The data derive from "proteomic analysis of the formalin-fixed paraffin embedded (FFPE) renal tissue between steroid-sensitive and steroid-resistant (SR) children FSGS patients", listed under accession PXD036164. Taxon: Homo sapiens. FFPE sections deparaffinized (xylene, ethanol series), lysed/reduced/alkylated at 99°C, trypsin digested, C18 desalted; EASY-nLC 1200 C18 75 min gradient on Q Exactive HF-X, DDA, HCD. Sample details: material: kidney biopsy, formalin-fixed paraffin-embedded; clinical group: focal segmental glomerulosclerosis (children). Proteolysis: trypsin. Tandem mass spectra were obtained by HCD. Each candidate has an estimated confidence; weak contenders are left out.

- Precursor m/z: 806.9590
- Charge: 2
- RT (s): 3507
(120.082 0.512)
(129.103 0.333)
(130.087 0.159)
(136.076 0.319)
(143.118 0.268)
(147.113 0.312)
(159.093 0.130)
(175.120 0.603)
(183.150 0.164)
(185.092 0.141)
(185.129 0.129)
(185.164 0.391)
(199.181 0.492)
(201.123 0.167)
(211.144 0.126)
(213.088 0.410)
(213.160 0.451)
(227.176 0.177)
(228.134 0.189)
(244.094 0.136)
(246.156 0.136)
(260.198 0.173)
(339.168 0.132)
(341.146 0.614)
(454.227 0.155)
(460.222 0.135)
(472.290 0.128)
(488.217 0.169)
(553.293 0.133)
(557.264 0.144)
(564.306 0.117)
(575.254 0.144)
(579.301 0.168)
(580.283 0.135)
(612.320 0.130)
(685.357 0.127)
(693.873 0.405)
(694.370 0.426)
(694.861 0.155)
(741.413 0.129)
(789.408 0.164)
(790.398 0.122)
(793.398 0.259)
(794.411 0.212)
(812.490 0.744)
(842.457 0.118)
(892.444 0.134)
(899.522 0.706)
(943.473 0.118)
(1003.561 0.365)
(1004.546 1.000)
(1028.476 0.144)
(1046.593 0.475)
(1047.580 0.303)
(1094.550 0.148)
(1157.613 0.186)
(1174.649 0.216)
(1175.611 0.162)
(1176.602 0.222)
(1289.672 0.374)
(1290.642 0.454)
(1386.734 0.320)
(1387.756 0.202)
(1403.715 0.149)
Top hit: ILPDQFSPLNEVLK (confidence 0.99)
Modified residues: none
Chemical formula: C75H121N17O22
Monoisotopic mass: 1611.8872 Da
Backbone bonds with an ion: 8 of 13
Residues the ladder does not order: P8-V12
Assignments:
120.082 → Imm-F
129.103 → y_1-H2O
130.087 → y_1-NH3
147.113 → y_1
199.181 → a_2
227.176 → b_2
260.198 → y_2
341.146 → int PDQ
460.222 → int QFSP
488.217 → int PDQF
685.357 → y_12-NH3++
693.873 → y_12++
694.370 → y_12++ M+1
741.413 → y_13-H2O++
812.490 → y_7
899.522 → y_8
1046.593 → y_9
1174.649 → y_10
1289.672 → y_11
1386.734 → y_12